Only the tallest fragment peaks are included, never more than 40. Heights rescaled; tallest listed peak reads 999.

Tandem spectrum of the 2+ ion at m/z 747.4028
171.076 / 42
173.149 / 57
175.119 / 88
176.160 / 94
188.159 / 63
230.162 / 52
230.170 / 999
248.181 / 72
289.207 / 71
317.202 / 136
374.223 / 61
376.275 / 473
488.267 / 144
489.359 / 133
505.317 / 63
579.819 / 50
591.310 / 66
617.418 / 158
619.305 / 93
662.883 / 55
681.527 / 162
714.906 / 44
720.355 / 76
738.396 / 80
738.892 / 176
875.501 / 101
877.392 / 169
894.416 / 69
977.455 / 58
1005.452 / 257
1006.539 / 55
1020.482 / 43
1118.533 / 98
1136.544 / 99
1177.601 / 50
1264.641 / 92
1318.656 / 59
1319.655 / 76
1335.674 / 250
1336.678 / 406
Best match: [+229.1629]-SGNMEEQLK[+229.1629]
Posterior probability: 0.99
Lower-ranked matches: none
Modifications: a TMT 6/10/11-plex tag on the N-terminus and a TMT 6/10/11-plex tag on K9
Formula: C57[13C]8H110N14[15N]2O21S
Monoisotopic mass: 1492.7961 Da
Precursor error: -3.4 ppm
Explained intensity: 63%
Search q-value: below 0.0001
Residues whose order the peaks leave open: none
Fragment assignments:
cleaved tag 230.17
y1 376.28
b7 1005.45
precursor-NH3 2+ 738.89
b6 877.39
y3 617.42
b3 488.27
b1 317.20
y2 489.36
y5 875.50
b8 1118.53
b4 619.31
precursor-H2O 2+ 738.40
a1 289.21
a4 591.31
b2 374.22
a7 977.46
y6 1006.54
y8 1177.60

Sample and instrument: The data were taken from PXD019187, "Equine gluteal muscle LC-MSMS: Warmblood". This sample is of Equus caballus origin. The study asks which molecular changes drive myofibrillar myopathy (MFM) in Warmblood horses. Gluteus medius biopsies from 5 MFM and 4 control Warmblood horses were profiled by TMT10 quantitative proteomics alongside a separate mRNA-seq dataset. The sample: strain: Warmblood; material: gluteus medius muscle; mixed groups: myofibrillar myopathy and control horses in one TMT10 set; extract: RIPA buffer protein extract, tryptic peptides. Enzyme: trypsin. Measured on Q Exactive HF.